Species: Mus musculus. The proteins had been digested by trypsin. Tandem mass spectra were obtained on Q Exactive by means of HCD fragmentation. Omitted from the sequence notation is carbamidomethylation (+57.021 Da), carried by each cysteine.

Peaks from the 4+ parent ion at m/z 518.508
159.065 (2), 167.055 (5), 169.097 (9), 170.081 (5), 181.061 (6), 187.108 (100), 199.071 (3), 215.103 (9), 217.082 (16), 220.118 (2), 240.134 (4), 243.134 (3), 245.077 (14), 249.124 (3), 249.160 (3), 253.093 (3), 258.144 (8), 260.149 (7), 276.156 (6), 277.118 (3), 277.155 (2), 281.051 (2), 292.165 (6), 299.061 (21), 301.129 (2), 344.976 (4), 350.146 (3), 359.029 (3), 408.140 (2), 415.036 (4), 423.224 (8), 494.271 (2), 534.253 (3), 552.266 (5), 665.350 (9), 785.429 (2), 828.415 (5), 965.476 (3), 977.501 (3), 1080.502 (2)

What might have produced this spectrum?
  DVDEYKLKDHYLEFEK, 99%

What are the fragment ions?
a2 (187.108), b2 (215.103), int(DE-CO) (217.082), int(LE) (243.134), int(DE) (245.077), int(EF-CO) (249.124), int(YL-CO) (249.160), int(DH) (253.093), y2-H2O (258.144), y2 (276.156), int(EF) (277.118), int(YL) (277.155), int(YK) (292.165), int(HY) (301.129), int(DEY) (408.140), y3 (423.224), int(LKDH) (494.271), y4-H2O (534.253), y4 (552.266), y5 (665.350), y6 (828.415), y7 (965.476), y8 (1080.502)

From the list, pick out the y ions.
y2, y3, y4, y5, y6, y7 and y8.

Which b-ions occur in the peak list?
b2.

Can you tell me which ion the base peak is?
For m/z 187.108, the assignment is a2: the first 2 residues (DV), charge 1+, minus CO.